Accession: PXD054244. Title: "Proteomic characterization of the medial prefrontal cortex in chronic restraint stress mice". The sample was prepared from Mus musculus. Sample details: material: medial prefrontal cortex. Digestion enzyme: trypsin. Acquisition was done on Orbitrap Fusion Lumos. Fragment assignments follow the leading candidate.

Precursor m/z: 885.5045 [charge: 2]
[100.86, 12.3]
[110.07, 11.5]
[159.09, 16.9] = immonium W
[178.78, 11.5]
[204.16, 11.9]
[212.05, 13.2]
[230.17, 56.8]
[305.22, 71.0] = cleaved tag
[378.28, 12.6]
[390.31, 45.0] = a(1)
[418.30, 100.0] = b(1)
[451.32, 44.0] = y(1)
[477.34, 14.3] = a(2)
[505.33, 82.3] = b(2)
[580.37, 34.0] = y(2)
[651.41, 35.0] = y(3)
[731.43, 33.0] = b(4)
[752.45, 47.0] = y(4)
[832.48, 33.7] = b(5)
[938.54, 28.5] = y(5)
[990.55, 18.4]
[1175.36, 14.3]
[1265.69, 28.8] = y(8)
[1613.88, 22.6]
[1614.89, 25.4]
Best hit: [TMTpro]-LSPETWTAEK[TMTpro], confident
Elemental formula: C68[13C]14H130N14[15N]4O24; Theoretical neutral mass: 1768.9856 Da; Cleavages seen: 8 of 9; Protein: NADH dehydrogenase [ubiquinone] 1 alpha subcomplex assembly factor 4 (Ndufaf4, Q9D1H6); Location: 126-135; Organism: Mus musculus; Order not shown by the fragments: P3-E4